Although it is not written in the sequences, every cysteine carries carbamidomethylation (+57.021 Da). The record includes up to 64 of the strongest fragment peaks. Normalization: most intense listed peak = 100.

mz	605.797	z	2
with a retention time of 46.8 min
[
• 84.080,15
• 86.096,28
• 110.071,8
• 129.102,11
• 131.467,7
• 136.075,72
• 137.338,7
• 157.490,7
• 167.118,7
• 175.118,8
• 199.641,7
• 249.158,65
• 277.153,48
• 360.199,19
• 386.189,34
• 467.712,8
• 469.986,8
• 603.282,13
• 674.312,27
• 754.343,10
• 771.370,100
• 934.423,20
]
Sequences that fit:
  LYYPAQDQGR, probability 0.99
Mods: none | Calculated mass: 1209.5778 Da | Intensity explained: 84% | Bond coverage: 6 of 9 | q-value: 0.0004 | Taxon: Mus musculus | Measured neutral mass: 1209.579 Da
Labelled peaks:
* 771.370 = y7
* 136.075 = Imm-Y
* 249.158 = a2
* 277.153 = b2
* 386.189 = y7^2
* 86.096 = Imm-L/I
* 674.312 = y6
* 934.423 = y8
* 360.199 = y3
* 603.282 = y5
* 754.343 = y7-NH3
* 175.118 = y1

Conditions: Organism(s): Mus musculus. Recorded for this sample: strain: C57BL/6J. The digesting enzyme was trypsin. The instrument in this experiment was Q Exactive.